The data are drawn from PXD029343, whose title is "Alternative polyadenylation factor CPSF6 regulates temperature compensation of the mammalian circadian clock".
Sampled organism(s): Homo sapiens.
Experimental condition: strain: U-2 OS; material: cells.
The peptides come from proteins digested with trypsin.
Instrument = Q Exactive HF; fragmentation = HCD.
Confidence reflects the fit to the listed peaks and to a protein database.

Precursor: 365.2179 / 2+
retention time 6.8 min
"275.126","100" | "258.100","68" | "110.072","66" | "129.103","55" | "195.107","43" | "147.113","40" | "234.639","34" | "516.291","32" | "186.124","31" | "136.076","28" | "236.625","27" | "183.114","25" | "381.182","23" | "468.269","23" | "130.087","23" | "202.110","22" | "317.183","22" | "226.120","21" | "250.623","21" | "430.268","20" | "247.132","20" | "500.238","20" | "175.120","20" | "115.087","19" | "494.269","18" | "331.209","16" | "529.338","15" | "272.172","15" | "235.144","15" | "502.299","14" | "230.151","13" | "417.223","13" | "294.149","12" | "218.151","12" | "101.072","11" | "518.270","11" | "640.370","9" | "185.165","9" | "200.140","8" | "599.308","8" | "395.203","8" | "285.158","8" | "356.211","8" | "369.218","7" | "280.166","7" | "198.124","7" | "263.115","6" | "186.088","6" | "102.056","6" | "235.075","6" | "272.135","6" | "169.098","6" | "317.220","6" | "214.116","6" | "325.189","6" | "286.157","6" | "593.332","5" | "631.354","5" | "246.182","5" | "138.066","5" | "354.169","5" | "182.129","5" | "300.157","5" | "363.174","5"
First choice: QVGQVAK
Certainty: 90%
Competing matches: none
Chemical formula: C31H56N10O10
Intensity explained: 18%
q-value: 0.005
From protein: NudC domain-containing protein 1 (NUDCD1, Q96RS6)
Measured neutral mass: 728.421 Da
Residues whose order the peaks leave open: Q1-V2
Peak annotations: {"y(1)-H2O": 129.103, "y(1)": 147.113, "y(1)-NH3": 130.087, "b(5)-H2O": 494.269, "y(5)": 502.299, "y(2)": 218.151, "a(1)": 101.072, "a(2)": 200.140, "b(4)-H2O": 395.203, "b(3)": 285.158, "prec-H2O^2+": 356.211, "y(3)": 317.220}
Likely also present: HHPQVLSM[Oxidation]K (3+), giving b(2) 275.126, y(2) 294.149, y(3) 381.182, b(4) 500.238, y(5) 593.332, b(5) 599.308